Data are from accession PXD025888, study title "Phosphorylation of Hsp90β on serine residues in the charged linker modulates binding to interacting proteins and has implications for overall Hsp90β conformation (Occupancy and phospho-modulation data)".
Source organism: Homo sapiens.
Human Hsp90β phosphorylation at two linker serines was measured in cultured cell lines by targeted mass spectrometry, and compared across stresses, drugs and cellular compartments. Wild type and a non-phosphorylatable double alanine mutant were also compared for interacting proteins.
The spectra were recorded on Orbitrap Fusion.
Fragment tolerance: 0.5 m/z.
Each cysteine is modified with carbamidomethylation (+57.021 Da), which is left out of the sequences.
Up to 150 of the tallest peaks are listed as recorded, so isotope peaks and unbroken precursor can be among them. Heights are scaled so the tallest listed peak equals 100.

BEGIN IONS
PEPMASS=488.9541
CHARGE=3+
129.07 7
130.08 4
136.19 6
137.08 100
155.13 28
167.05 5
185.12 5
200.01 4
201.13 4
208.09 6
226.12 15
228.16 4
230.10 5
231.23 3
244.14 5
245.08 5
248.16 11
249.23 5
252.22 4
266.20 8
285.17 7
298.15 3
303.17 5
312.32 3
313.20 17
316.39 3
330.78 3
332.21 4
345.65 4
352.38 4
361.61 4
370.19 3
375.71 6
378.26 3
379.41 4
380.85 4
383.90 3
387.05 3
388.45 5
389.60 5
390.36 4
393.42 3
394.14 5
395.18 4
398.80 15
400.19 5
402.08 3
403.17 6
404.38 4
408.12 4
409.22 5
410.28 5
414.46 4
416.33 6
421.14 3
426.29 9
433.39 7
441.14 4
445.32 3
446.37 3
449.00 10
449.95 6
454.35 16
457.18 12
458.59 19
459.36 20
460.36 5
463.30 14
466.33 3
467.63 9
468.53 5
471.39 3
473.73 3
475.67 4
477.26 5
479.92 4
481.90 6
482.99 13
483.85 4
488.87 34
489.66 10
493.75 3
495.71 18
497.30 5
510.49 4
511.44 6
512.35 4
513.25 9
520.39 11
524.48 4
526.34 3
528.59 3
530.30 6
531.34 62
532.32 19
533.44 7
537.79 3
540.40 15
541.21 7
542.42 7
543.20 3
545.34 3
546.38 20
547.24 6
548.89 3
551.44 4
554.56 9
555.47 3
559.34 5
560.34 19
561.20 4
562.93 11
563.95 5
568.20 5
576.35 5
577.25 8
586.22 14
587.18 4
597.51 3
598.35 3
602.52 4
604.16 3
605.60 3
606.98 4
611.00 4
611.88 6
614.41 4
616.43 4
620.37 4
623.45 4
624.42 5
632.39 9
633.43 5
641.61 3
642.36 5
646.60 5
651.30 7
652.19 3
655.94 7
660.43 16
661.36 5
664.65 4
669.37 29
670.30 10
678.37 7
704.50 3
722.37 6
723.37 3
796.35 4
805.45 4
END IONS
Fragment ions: 155.13 is y1, 226.12 is y2, 313.20 is y3, 426.29 is y4, 540.40 is y5, 669.37 is y6, 805.45 is y7, 467.63 is y8^2+, 416.33 is b3, 531.34 is b4, 660.43 is b5, 398.80 is b6^2+, 463.30 is b7^2+, 520.39 is b8^2+, 137.08 is y1-H2O, 513.25 is b4-H2O, 454.35 is b7-H2O^2+, 632.39 is a5, 482.99 is precursor-H2O^3+, 532.32 is b4 isotope, 541.21 is y5 isotope, 661.36 is b5 isotope, 670.30 is y6 isotope
Sequence: R[+10.0083]K[+8.0142]LDEK[+8.0142]ENLSAK[+8.0142]
Confidence in the match: 0.99
PTMs: a heavy SILAC label on R1, a heavy SILAC label on K2, a heavy SILAC label on K6 and a heavy SILAC label on K12 | Monoisotopic mass: 1463.8398 Da | Precursor mass error: +0.5 ppm | Bonds covered: 9 of 11 | Order not fixed by the main ion series: R1-L3